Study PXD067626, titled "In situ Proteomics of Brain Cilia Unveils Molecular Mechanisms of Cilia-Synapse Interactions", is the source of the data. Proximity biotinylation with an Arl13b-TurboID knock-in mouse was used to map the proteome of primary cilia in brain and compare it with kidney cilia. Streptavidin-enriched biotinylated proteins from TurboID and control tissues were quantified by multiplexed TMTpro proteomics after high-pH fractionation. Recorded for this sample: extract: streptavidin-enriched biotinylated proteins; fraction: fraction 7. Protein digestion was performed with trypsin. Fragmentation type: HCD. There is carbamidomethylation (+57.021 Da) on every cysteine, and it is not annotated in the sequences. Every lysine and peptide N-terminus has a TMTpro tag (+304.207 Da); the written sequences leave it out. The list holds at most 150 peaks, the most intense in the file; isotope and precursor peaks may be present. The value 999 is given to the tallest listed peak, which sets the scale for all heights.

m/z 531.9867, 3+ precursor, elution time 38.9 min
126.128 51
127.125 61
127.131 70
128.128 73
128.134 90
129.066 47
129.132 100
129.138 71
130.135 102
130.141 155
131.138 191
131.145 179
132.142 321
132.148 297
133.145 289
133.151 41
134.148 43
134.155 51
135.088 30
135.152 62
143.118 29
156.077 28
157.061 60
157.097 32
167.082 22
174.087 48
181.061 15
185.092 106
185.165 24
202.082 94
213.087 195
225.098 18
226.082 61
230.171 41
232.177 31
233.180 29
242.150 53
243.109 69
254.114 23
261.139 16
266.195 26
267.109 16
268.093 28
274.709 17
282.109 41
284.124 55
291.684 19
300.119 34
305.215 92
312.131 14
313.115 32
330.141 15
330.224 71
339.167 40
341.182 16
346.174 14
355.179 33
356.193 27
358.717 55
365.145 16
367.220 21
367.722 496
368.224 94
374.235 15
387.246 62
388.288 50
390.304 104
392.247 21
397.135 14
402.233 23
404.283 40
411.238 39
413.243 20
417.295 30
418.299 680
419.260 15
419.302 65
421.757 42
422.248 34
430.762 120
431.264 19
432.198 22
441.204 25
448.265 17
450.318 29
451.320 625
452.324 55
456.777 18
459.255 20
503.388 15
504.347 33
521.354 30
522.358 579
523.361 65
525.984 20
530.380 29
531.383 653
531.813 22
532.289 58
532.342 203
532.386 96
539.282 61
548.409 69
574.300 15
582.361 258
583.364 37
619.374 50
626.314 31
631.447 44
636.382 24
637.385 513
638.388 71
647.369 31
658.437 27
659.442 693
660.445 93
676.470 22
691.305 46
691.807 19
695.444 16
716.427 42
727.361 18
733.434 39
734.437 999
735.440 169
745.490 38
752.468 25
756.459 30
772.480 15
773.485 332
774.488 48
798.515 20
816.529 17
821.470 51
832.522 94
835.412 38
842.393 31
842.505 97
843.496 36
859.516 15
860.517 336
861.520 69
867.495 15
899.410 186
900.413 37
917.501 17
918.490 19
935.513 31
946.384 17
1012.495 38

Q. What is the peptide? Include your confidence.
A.
1. ILQNSPDAK (99%)

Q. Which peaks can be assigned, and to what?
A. 734.437 [y(4)], 659.442 [b(3)], 418.299 [b(1)], 451.320 [y(1)], 522.358 [y(2)], 637.385 [y(3)], 367.722 [y(4) 2+], 860.517 [b(5)], 773.485 [b(4)], 132.142 [tag reporter], 132.148 [tag reporter], 133.145 [tag reporter], 213.087 [int PD], 131.138 [tag reporter], 131.145 [tag reporter], 735.440 [y(4) iso1], 130.141 [tag reporter], 185.092 [int SP], 390.304 [a(1)], 130.135 [tag reporter], 129.132 [tag reporter], 842.505 [b(5)-H2O], 832.522 [a(5)], 202.082 [int NS], 368.224 [y(4) 2+ iso1], 660.445 [b(3) iso1], 305.215 [intact tag], 128.134 [tag reporter], 128.128 [tag reporter], 129.138 [tag reporter], 638.388 [y(3) iso1], 127.131 [tag reporter], 861.520 [b(5) iso1], 243.109 [int QN], 523.361 [y(2) iso1], 419.302 [b(1) iso1], 135.152 [tag reporter], 127.125 [tag reporter], 452.324 [y(1) iso1], 284.124 [int PDA], 358.717 [y(4)-H2O 2+], 242.150 [int LQ], 134.155 [tag reporter], 126.128 [tag reporter], 821.470 [y(5)], 619.374 [y(3)-H2O], 774.488 [b(4) iso1], 174.087 [int NS-CO], 631.447 [a(3)], 134.148 [tag reporter], 716.427 [y(4)-H2O], 133.151 [tag reporter], 282.109 [int SPD-H2O], 411.238 [y(5) 2+], 745.490 [a(4)], 843.496 [b(5)-NH3], 300.119 [int SPD], 504.347 [y(2)-H2O], 157.097 [int SP-CO], 935.513 [y(6)], 756.459 [b(4)-NH3], 356.193 [int LQN], 402.233 [y(5)-H2O 2+], 167.082 [int SP-H2O], 525.984 [precursor-H2O 3+], 459.255 [y(6)-H2O 2+], 918.490 [y(6)-NH3], 917.501 [y(6)-H2O], 503.388 [a(2)], 330.141 [int QNS], 312.131 [int QNS-H2O]

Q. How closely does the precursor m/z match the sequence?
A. The calculated value is m/z 531.9867, and the resulting error is 0.0 ppm.